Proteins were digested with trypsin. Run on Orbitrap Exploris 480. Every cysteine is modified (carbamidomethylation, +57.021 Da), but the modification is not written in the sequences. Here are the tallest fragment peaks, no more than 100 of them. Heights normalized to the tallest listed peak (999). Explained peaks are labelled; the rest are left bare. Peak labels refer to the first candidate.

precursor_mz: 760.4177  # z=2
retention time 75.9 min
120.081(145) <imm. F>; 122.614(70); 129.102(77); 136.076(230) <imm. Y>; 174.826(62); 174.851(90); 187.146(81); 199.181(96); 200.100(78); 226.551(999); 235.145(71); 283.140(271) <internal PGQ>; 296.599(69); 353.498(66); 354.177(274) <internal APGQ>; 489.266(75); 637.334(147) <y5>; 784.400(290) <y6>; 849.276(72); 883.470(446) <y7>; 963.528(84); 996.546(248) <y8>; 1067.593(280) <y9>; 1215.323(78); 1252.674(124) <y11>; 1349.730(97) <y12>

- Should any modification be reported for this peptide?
  No, nothing to report.

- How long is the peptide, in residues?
  14 amino acid residues.

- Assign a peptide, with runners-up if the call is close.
  VAPGQAIVFAVYER [0.99]

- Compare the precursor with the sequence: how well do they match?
  Since the calculated m/z is 760.4170, the error works out to +0.9 ppm.

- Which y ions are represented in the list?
  y5, y6, y7, y8, y9, y11 and y12.

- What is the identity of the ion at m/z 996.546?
  The peak at m/z 996.546 belongs to y8, i.e. the last 8 residues (IVFAVYER), charge 1+.